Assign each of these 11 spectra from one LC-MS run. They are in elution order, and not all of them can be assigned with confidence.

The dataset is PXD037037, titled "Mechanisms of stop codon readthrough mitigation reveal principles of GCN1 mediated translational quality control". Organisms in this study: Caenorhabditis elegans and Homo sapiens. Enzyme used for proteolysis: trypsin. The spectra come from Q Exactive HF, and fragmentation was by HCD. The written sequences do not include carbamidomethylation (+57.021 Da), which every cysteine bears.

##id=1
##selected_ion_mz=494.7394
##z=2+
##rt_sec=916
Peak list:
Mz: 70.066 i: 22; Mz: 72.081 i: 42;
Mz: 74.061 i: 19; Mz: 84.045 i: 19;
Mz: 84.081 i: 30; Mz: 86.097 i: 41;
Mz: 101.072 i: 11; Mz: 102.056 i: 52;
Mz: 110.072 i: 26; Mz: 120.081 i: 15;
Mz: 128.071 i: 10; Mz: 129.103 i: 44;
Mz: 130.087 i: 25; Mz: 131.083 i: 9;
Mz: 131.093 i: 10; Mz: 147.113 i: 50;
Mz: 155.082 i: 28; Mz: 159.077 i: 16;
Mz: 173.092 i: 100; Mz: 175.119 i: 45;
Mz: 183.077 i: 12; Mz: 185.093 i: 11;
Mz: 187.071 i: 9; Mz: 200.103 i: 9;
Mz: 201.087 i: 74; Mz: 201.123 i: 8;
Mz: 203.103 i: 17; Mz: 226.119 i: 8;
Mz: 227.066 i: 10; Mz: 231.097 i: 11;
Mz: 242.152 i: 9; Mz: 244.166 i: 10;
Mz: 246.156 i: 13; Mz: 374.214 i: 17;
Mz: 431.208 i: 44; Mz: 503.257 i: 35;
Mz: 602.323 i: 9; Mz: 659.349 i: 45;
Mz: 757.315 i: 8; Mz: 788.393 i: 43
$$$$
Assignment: AEEGVEQAR
Confidence in the match: high, 99%
Matched peaks: 175.119 is y1 +R | 246.156 is y2 +A | 374.214 is y3 +Q | 503.257 is y4 +E | 602.323 is y5 +V | 659.349 is y6 +G | 788.393 is y7 +E | 201.087 is b2 +AE | 183.077 is b2-H2O | 173.092 is a2 | 159.077 is EG-CO internal | 187.071 is EG internal | 200.103 is QA internal | 72.081 is imm V | 84.045 is imm E-H2O | 101.072 is imm Q | 102.056 is imm E

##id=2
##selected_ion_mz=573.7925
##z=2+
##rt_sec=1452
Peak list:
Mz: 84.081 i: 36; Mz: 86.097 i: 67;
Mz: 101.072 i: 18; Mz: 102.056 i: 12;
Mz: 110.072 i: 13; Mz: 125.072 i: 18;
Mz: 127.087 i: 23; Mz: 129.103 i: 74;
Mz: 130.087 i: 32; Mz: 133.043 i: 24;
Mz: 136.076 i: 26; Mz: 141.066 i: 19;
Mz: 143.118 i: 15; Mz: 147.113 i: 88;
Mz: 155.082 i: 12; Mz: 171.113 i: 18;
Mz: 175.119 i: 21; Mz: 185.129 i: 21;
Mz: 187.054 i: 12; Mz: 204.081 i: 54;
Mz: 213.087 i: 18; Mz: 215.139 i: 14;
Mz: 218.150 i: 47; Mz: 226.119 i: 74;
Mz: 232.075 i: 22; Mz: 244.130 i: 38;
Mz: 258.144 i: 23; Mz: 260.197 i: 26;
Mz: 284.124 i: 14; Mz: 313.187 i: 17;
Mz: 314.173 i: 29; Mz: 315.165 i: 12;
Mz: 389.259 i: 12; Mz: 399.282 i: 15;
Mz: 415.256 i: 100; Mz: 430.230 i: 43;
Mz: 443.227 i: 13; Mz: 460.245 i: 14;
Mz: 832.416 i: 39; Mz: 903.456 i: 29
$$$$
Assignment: GSVAGTDVNAQK
Confidence in the match: fairly high, 90%
Matched peaks: 147.113 is y1 +K | 460.245 is y4 +NAQ | 832.416 is y8 | 903.456 is y9 +A | 244.130 is b3 +GSV | 315.165 is b4 +A | 129.103 is y1-H2O | 130.087 is y1-NH3 | 258.144 is y2-NH3 | 443.227 is y4-NH3 | 226.119 is b3-H2O | 84.081 is imm K-NH3 | 101.072 is imm Q

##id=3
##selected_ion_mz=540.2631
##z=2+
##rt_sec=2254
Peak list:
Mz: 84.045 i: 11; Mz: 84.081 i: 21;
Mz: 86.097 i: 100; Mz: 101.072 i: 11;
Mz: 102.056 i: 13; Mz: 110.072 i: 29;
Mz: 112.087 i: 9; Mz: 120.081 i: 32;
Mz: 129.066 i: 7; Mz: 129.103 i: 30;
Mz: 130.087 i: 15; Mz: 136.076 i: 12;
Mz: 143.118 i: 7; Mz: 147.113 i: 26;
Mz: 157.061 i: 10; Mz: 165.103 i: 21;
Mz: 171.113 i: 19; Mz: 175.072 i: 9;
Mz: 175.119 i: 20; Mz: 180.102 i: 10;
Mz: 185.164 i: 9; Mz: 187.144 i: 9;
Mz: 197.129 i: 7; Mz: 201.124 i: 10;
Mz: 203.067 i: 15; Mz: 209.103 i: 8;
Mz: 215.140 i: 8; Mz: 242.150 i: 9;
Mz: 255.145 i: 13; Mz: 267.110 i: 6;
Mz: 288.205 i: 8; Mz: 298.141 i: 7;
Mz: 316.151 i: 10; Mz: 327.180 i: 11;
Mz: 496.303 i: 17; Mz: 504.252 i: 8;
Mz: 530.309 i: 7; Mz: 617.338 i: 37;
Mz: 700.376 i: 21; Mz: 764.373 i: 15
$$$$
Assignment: SDLM(ox)SNQRI
Confidence in the match: high, 99%
Matched peaks: 288.205 is y2 +RI | 530.309 is y4 +NQ | 617.338 is y5 +S | 764.373 is y6 +M(ox) | 203.067 is b2 +SD | 316.151 is b3 +L | 700.376 is y6-CH4SO | 298.141 is b3-H2O | 175.072 is a2 | 84.045 is imm Q-NH3 | 86.097 is imm L/I | 101.072 is imm Q | 112.087 is imm R-NH3

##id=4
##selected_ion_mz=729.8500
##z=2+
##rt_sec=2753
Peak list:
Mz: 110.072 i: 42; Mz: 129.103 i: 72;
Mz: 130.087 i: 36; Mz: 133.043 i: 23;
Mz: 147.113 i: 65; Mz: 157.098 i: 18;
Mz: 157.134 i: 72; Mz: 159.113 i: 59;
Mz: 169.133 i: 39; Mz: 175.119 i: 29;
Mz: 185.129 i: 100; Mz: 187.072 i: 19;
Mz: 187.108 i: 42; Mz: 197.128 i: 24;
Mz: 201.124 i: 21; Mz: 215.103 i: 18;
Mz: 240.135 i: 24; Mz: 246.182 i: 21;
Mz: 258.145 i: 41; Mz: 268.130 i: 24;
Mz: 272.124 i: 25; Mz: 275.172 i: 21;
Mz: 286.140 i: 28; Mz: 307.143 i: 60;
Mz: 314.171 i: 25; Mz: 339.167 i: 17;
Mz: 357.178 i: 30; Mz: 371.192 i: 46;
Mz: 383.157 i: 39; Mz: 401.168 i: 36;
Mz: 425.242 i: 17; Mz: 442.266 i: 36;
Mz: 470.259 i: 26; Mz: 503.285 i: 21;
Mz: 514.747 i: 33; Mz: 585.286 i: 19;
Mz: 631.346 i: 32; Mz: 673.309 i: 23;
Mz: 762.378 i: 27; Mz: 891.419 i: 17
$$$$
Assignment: LSTEHEGVEGLCK
Confidence in the match: high, 99%
Matched peaks: 147.113 is y1 +K | 307.143 is y2 +C | 762.378 is y7 | 891.419 is y8 +E | 514.747 is y9 2+ +H | 673.309 is y12 2+ +STE | 201.124 is b2 +LS | 129.103 is y1-H2O | 130.087 is y1-NH3 | 268.130 is EGV-H2O internal | 286.140 is EGV internal | 110.072 is imm H | 133.043 is imm C(cam)

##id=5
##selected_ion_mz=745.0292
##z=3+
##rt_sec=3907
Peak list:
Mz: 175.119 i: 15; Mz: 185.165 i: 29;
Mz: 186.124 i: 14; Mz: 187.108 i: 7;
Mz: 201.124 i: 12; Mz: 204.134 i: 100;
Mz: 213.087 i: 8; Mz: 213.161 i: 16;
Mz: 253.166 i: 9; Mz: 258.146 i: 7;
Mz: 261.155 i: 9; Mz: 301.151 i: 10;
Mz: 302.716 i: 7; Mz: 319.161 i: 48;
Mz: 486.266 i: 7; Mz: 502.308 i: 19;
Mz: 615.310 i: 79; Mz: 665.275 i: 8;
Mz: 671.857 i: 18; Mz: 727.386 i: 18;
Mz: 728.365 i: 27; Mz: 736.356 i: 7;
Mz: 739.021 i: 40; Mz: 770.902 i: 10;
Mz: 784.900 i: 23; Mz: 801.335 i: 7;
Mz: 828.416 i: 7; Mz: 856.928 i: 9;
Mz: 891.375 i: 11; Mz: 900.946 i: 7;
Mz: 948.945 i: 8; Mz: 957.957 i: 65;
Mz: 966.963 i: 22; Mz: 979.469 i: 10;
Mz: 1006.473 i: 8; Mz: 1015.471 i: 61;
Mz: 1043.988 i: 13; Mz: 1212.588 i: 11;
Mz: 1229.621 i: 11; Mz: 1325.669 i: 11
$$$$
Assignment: LRDETETRIDLPESGSDDGK
Confidence in the match: fairly high, 90%
Matched peaks: 204.134 is y2 +GK | 319.161 is y3 +D | 665.275 is y7 | 891.375 is y9 +PE | 615.310 is b5 | 1229.621 is b10 | 671.857 is b11 2+ +L | 784.900 is b13 2+ +PE | 828.416 is b14 2+ +S | 856.928 is b15 2+ +G | 957.957 is b17 2+ +SD | 1015.471 is b18 2+ +D | 1043.988 is b19 2+ +G | 186.124 is y2-H2O | 187.108 is y2-NH3 | 301.151 is y3-H2O | 736.356 is y14-H2O 2+ | 253.166 is b2-NH3 | 1212.588 is b10-NH3 | 1325.669 is b11-NH3 | 948.945 is b17-H2O 2+ | 1006.473 is b18-H2O 2+ | 739.021 is precursor-H2O 3+ | 486.266 is TRID internal

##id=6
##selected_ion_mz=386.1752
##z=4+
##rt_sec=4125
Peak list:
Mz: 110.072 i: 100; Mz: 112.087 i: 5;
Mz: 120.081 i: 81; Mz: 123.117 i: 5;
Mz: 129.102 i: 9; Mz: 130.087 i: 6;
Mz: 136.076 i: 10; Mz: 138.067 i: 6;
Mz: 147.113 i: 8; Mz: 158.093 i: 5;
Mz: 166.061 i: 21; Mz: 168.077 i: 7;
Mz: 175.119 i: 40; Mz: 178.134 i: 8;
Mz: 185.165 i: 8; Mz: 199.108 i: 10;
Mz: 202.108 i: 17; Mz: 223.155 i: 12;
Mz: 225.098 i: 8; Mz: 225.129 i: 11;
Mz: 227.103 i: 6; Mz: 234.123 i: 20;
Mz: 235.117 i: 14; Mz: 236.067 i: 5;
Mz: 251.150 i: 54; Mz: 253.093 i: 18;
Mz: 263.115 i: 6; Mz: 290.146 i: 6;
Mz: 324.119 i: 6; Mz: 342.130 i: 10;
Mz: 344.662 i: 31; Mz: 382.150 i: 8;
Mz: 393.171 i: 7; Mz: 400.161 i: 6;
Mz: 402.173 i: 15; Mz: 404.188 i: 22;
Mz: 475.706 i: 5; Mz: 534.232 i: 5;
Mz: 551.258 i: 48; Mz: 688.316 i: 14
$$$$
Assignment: LHPEDFDHFNDR
Confidence in the match: high, 99%
Matched peaks: 175.119 is y1 +R | 290.146 is y2 +D | 404.188 is y3 +N | 551.258 is y4 +F | 688.316 is y5 +H | 344.662 is y5 2+ | 402.173 is y6 2+ +D | 475.706 is y7 2+ +F | 251.150 is b2 +LH | 158.093 is y1-NH3 | 534.232 is y4-NH3 | 393.171 is y6-H2O 2+ | 223.155 is a2 | 199.108 is PE-CO internal | 225.098 is DH-CO internal | 227.103 is PE internal | 235.117 is HP internal | 253.093 is DH internal | 324.119 is PED-H2O internal | 342.130 is PED internal | 400.161 is FDH internal | 110.072 is imm H | 112.087 is imm R-NH3 | 120.081 is imm F

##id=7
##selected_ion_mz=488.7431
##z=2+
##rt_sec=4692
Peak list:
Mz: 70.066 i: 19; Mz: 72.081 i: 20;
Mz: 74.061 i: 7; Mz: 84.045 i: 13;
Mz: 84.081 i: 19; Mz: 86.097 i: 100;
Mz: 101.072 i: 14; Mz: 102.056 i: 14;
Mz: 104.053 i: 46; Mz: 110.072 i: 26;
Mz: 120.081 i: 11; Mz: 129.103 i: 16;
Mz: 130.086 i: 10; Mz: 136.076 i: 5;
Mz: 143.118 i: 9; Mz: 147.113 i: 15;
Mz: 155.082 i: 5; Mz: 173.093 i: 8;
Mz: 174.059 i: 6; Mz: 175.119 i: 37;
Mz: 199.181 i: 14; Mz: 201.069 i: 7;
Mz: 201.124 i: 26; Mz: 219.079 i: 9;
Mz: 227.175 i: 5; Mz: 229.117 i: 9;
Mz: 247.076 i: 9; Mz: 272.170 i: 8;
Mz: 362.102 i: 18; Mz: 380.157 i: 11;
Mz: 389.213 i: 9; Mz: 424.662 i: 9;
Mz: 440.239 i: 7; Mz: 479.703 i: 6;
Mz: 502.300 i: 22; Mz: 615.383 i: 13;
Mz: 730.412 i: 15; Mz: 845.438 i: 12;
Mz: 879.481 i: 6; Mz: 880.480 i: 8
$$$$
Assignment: MDDILVDR
Confidence in the match: high, 99%
Matched peaks: 175.119 is y1 +R | 389.213 is y3 +VD | 502.300 is y4 +L | 615.383 is y5 +I | 730.412 is y6 +D | 845.438 is y7 +D | 247.076 is b2 +MD | 362.102 is b3 +D | 219.079 is a2 | 199.181 is IL-CO internal | 201.124 is DI-CO internal | 227.175 is IL internal | 229.117 is DI internal | 72.081 is imm V | 86.097 is imm L/I | 104.053 is imm M

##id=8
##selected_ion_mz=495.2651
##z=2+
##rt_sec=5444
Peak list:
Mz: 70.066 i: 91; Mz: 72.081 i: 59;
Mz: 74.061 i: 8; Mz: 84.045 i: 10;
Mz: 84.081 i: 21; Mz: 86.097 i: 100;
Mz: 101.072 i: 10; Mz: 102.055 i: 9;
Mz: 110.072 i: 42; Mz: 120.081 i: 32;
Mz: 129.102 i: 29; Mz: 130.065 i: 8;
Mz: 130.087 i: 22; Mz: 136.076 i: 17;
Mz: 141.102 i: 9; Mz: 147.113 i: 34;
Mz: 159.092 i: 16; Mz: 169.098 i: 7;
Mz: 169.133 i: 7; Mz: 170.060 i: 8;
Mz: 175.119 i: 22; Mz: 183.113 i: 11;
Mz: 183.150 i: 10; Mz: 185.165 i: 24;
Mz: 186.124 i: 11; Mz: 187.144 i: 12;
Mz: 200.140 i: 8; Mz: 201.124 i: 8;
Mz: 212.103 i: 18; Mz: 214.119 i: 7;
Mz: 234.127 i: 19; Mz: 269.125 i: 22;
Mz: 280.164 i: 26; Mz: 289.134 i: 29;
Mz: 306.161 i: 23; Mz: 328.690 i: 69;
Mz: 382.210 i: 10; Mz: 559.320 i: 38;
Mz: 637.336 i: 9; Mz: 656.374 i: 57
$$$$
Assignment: WFPPVTSR
Confidence in the match: fairly high, 90%
Matched peaks: 175.119 is y1 +R | 559.320 is y5 | 280.164 is y5 2+ | 656.374 is y6 +P | 328.690 is y6 2+ | 306.161 is a2 | 183.113 is VT-H2O internal | 201.124 is VT internal | 70.066 is imm P | 72.081 is imm V | 74.061 is imm T | 120.081 is imm F | 159.092 is imm W

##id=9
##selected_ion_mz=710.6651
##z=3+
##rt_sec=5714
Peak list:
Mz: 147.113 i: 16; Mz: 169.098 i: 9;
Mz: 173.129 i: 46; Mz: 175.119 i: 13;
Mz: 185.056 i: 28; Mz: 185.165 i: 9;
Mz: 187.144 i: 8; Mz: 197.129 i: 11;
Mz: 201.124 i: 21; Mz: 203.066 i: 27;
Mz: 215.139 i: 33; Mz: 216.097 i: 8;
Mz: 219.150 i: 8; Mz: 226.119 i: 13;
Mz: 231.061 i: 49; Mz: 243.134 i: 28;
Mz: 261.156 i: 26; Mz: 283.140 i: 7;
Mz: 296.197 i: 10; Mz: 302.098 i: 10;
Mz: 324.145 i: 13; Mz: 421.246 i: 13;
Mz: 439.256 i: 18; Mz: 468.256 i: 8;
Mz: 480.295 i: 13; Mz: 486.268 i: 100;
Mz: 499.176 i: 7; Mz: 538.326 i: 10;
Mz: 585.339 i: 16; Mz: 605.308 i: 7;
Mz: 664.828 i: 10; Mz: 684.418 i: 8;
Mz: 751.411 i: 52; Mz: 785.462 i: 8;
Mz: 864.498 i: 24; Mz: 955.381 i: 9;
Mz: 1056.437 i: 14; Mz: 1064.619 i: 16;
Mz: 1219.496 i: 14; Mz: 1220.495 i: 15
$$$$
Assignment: DDANTVWHQMM(ox)TVVPQGGK
Confidence in the match: low, 50%
Competing matches: DDANTVWHQM(ox)MTVVPQGGK, low, 40%
Matched peaks, assuming the first: 147.113 is y1 +K | 261.156 is y3 +GG | 486.268 is y5 +PQ | 585.339 is y6 +V | 664.828 is y12 2+ | 231.061 is b2 +DD | 302.098 is b3 +A | 499.176 is b5-H2O | 203.066 is a2 | 283.140 is PQG internal | 296.197 is VVP internal
Probably mixed in: EIITVLPSSPHVK [z=2] - 243.134 is b2 | 480.295 is y4 | 751.411 is y7 | 864.498 is y8 | 1064.619 is y10

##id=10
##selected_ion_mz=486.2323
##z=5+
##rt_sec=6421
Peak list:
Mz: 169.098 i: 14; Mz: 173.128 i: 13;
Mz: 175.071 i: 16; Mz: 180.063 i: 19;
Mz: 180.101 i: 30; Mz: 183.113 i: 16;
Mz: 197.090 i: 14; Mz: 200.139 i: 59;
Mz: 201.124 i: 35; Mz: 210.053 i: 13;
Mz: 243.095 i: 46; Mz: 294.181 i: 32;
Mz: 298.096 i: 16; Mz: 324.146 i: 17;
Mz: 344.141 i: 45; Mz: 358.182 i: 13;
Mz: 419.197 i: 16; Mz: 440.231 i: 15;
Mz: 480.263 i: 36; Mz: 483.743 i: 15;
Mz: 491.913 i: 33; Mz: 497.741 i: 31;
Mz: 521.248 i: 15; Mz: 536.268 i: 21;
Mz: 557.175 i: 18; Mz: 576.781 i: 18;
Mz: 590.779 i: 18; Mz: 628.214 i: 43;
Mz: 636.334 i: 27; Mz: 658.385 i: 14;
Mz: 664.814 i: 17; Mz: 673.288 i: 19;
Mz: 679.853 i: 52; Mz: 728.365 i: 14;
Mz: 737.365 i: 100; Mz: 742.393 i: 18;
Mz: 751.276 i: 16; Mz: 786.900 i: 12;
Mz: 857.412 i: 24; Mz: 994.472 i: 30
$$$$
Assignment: NICHGSDAVDSANREIAHWFK
Confidence in the match: fairly high, 90%
Matched peaks: 294.181 is y2 +FK | 480.263 is y3 +W | 636.334 is y10 2+ | 679.853 is y11 2+ +S | 737.365 is y12 2+ +D | 491.913 is y12 3+ | 786.900 is y13 2+ +V | 728.365 is y12-H2O 2+ | 200.139 is a2

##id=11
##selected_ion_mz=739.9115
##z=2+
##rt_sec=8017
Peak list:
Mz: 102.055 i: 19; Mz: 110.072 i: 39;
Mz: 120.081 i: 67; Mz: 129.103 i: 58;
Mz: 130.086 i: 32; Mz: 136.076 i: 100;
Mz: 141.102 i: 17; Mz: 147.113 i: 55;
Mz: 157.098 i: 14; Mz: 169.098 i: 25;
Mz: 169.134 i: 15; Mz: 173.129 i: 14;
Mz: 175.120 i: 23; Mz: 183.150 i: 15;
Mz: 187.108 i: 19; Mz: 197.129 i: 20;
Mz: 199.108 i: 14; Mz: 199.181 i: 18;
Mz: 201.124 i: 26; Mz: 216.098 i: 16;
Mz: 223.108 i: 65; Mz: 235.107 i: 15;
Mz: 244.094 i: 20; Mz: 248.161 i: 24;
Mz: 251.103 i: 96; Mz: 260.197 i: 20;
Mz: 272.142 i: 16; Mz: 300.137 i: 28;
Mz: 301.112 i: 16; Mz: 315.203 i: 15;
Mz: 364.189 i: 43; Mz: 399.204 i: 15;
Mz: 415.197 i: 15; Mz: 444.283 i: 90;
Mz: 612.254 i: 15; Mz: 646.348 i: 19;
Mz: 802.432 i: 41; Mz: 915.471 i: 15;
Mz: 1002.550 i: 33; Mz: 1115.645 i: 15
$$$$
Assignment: SYLLSLGVSDPVTK
Confidence in the match: high, 99%
Matched peaks: 147.113 is y1 +K | 248.161 is y2 +T | 444.283 is y4 +PV | 646.348 is y6 +SD | 802.432 is y8 +GV | 1002.550 is y10 +SL | 1115.645 is y11 +L | 251.103 is b2 +SY | 364.189 is b3 +L | 129.103 is y1-H2O | 130.086 is y1-NH3 | 223.108 is a2 | 157.098 is GV internal | 169.098 is VS-H2O internal | 169.134 is PV-CO internal | 173.129 is LS-CO internal | 187.108 is VS internal | 197.129 is PV internal | 201.124 is LS internal | 136.076 is imm Y